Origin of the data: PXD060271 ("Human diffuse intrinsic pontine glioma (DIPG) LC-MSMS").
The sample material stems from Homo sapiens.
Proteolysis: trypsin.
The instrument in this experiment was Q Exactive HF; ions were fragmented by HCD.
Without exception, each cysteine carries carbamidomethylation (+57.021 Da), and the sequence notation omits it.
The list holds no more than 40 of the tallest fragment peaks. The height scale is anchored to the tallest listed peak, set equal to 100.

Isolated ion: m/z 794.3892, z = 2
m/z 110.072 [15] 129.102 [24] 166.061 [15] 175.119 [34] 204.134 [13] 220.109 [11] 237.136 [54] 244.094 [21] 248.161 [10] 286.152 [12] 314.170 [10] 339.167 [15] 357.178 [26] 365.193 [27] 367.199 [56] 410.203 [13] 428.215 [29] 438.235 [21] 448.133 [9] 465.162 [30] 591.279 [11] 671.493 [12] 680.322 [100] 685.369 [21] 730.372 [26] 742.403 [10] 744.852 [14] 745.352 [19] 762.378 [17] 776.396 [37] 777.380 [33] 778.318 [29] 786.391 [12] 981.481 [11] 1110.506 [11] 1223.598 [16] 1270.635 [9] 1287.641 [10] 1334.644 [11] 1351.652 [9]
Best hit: VHQLEDDKM(ox)DITK [strong, 90%]
Mods: oxidation on M9 | Chemical formula: C66H110N18O25S | Error: +1.8 ppm | Bond coverage: 5 of 12 | Protein match: Thyroid receptor-interacting protein 11 (TRIP11, Q15643) | Residues: 543-555 | Organism: Homo sapiens | Observed mass: 1586.764 Da
Peak labels: 367.199: y6-H2O^2+, 237.136: b2, 365.193: b3, 129.102: y1-H2O, 745.352: y12^2+ isotope, 1223.598: y10, 110.072: immonium H, 744.852: y12^2+, 1110.506: y9, 1287.641: y11-CH4SO, 248.161: y2, 1351.652: y11